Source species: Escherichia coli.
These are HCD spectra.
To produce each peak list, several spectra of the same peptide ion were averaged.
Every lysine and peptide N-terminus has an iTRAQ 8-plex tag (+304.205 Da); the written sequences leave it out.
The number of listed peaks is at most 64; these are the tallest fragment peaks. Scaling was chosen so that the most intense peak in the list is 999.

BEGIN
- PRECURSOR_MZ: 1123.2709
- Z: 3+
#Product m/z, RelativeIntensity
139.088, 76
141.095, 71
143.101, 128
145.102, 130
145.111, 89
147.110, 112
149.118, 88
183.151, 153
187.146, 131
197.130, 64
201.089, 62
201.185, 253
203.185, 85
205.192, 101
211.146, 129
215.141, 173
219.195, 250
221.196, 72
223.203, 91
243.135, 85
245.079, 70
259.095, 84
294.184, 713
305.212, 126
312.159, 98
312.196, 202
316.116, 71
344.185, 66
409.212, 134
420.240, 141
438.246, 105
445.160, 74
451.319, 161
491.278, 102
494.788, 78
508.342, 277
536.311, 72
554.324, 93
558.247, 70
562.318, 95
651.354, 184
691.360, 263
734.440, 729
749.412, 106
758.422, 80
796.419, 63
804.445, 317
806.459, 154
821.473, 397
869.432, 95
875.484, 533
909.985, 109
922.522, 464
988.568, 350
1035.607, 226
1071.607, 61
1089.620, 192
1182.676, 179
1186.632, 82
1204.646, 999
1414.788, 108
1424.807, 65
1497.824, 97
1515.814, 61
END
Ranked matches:
#1 GEAELALTDPLTIEAEDLFITSPEGK - 0.99
Explained intensity: 71%; Bonds covered: 16 of 25; Order taken from the database: G1-E2, P10-L11, T12-L18, P23-E24
Assignments:
451.319: y1
508.342: y2
734.440: y4
821.473: y5
922.522: y6
1035.607: y7
1182.676: y8
491.278: b2
562.318: b3
691.360: b4
804.445: b5
875.484: b6
988.568: b7
1089.620: b8
1204.646: b9
1414.788: b11
1071.607: b8-18
1186.632: b9-18
1497.824: b12-18
183.151: internal-PL-28
187.146: internal-LT-28
197.130: internal-LT-18
201.089: internal-EA
211.146: internal-PL
215.141: internal-LT
243.135: internal-EL
245.079: internal-ED
294.184: internal-PLT-18
312.196: internal-PLT
316.116: internal-AED
344.185: internal-TIE
445.160: internal-EAED
554.324: internal-PLTIE
305.212: tag ion